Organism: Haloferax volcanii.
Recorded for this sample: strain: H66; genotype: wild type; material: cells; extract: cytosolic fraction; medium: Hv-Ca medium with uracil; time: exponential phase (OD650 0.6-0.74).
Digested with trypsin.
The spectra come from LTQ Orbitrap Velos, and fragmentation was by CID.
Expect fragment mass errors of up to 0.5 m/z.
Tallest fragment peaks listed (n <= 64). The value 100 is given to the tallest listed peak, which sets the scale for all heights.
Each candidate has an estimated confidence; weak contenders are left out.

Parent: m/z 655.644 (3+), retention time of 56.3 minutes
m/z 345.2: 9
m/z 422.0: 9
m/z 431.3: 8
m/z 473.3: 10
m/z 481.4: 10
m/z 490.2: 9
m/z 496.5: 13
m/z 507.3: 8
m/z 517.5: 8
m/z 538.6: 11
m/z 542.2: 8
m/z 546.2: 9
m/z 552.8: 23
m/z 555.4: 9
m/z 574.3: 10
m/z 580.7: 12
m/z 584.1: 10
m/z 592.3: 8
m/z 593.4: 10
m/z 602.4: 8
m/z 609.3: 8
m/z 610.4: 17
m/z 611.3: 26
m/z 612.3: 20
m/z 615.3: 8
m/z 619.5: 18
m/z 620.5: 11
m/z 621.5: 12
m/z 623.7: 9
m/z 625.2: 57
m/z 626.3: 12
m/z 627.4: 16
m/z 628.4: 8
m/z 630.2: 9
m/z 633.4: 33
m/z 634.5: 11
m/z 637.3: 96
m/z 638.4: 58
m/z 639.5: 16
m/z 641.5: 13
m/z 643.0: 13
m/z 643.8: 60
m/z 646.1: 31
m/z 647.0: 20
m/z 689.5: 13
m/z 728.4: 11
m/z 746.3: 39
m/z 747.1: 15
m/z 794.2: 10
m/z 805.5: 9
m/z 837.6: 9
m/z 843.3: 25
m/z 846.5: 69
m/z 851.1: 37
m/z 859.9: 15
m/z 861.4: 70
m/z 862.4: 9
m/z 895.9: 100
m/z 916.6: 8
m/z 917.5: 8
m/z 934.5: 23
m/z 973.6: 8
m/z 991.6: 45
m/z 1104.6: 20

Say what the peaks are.
345.2 → y3+
473.3 → y4+
574.3 → y5+
689.5 → y6+
746.3 → y7+
861.4 → y8+
637.3 → y12++
859.9 → y16++
805.5 → b7+
934.5 → b8+
991.6 → b9+
496.5 → b9++
1104.6 → b10+
552.8 → b10++
610.4 → b11++
846.5 → b16++
895.9 → b17++
507.3 → y10-H2O++
862.4 → y8+ M+1

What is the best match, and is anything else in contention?
VFNTDDLEGIDGDTQAVR
Estimated confidence: secure

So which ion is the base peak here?
m/z 895.9 is labelled b17++, which refers to the first 17 residues (VFNTDDLEGIDGDTQAV), charge 2+.